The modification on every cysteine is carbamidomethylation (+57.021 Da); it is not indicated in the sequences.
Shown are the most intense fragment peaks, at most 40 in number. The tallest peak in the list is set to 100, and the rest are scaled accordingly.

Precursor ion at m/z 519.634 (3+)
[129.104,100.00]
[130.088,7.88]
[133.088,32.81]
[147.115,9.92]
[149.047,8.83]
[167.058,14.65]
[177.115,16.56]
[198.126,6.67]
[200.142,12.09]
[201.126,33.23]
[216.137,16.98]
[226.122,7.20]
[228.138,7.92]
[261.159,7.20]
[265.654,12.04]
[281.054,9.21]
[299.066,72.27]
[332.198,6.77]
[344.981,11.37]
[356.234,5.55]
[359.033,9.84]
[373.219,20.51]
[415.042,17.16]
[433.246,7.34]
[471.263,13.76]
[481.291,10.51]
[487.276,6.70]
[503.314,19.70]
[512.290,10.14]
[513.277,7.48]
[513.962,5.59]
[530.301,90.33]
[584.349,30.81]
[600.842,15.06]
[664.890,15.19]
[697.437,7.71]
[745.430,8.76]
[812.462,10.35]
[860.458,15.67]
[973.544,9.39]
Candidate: VKKNILDSKPTANK with an M+1 precursor
Probability correct: 0.85
PTMs: none
Formula: C68H122N20O21
Matched intensity: 49%
Bonds covered: 10 of 13
Neutral mass: 1555.880 Da (M+1 peak)
Residues whose order the peaks leave open: V1-K2, N4-I5, S8-K9
Fragment matches: y(1)-H2O at 129.104, y(1)-NH3 at 130.088, y(1) at 147.115, y(2) at 261.159, y(5)++ at 265.654, y(3) at 332.198, int(KNI) at 356.234, y(7)++ at 373.219, y(4) at 433.246, y(9)++ at 487.276, y(5)-H2O at 512.290, y(5)-NH3 at 513.277, y(5) at 530.301, y(11)++ at 600.842, y(12)++ at 664.890, y(7) at 745.430, y(8) at 860.458, y(9) at 973.544

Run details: Organism(s): Homo sapiens. Fragmentation: HCD.